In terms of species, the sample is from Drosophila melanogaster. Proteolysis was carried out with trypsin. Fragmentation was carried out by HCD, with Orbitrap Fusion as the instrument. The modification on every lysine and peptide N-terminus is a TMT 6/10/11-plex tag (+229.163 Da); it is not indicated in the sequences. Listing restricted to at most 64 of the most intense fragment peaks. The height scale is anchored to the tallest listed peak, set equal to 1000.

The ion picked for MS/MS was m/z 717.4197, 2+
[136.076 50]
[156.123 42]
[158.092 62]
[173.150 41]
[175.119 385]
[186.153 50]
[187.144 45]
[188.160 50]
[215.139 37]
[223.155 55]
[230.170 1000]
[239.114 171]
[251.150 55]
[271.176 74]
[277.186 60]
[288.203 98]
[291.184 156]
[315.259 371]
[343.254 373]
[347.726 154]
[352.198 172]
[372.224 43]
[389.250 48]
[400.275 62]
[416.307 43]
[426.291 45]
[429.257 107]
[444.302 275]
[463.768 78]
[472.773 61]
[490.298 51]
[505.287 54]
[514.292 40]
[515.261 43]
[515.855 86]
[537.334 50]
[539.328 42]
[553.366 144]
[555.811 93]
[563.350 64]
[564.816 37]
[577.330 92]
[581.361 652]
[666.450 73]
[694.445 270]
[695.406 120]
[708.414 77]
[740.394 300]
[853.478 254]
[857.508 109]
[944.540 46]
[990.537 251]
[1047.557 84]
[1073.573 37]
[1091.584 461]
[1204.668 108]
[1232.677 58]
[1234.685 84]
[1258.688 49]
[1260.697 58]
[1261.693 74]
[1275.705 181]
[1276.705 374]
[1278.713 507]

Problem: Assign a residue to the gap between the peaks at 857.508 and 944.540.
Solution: The difference is 87.032, which corresponds to serine (S), residue mass 87.032.

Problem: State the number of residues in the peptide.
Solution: 10 residues.

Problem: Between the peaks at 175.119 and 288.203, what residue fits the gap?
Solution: The two peaks differ by 113.084; this matches leucine or isoleucine (L/I), residue mass 113.084.

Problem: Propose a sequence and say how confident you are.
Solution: {"ITHIYSTTLR": "99%"}

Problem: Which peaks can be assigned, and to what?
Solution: 175.119 = y1; 288.203 = y2; 389.250 = y3; 490.298 = y4; 577.330 = y5; 740.394 = y6; 853.478 = y7; 990.537 = y8; 1091.584 = y9; 343.254 = b1; 444.302 = b2; 581.361 = b3; 694.445 = b4; 857.508 = b5; 429.257 = b5²⁺; 944.540 = b6; 472.773 = b6²⁺; 158.092 = y1-NH3; 271.176 = y2-NH3; 372.224 = y3-NH3; 1073.573 = y9-H2O; 426.291 = b2-H2O; 563.350 = b3-H2O; 463.768 = b6-H2O²⁺; 514.292 = b7-H2O²⁺; 564.816 = b8-H2O²⁺; 315.259 = a1; 416.307 = a2; 553.366 = a3; 666.450 = a4; 708.414 = parent-H2O²⁺; 187.144 = int(TL-CO); 215.139 = int(TL); 223.155 = int(HI-CO); 239.114 = int(TH); 251.150 = int(HI); 352.198 = int(THI); 515.261 = int(THIY); 136.076 = imm. Y; 230.170 = whole tag

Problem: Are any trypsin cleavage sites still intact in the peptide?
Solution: Missed cleavages: none.

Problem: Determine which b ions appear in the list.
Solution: b1, b2, b3, b4, b5 and b6.